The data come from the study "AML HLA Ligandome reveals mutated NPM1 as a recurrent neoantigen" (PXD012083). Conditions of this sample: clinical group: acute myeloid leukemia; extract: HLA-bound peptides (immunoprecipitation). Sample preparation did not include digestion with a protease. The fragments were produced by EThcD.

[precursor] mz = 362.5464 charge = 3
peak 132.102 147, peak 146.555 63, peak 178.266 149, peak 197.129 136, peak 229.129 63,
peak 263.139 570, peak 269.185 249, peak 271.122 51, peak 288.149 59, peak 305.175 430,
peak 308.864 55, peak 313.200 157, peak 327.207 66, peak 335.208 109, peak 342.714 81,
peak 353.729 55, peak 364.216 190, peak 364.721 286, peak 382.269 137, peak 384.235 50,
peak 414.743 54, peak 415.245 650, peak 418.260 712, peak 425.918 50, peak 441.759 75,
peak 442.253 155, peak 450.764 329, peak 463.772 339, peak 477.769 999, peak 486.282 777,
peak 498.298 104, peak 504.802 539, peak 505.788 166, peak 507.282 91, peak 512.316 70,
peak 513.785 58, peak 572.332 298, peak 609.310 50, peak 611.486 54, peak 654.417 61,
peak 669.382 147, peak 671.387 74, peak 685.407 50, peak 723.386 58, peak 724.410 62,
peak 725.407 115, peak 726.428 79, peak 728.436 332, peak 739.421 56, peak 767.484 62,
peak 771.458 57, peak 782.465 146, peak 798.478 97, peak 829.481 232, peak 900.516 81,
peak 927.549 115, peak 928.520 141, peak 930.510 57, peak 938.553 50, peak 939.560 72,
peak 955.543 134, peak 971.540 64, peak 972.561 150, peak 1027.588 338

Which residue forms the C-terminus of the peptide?
L/I, leucine or isoleucine.

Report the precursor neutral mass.
It is 1084.617 Da, since (m/z − 1.00728) × 3 gives that value.

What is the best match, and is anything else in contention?
MRLGPRTAAL
Certainty: very strong

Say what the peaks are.
477.769: b9 2+
486.282: c9 2+
418.260: c3
415.245: c7 2+
305.175: c2
728.436: c6
450.764: c8 2+
572.332: c5
364.721: c6 2+
829.481: c7
442.253: b8 2+
669.382: z7
132.102: y1
782.465: z8
798.478: y8
900.516: c8
288.149: b2
271.122: b2-NH3
685.407: y7

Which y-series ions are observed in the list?
y1, y7 and y8.

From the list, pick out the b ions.
b2, b8 and b9.

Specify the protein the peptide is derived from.
Reticulocalbin-2 (RCN2, Q14257), residues 1 to 10.

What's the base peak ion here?
Ion: b9 2+. m/z: 477.769. Corresponds to the first 9 residues (MRLGPRTAA), charge 2+.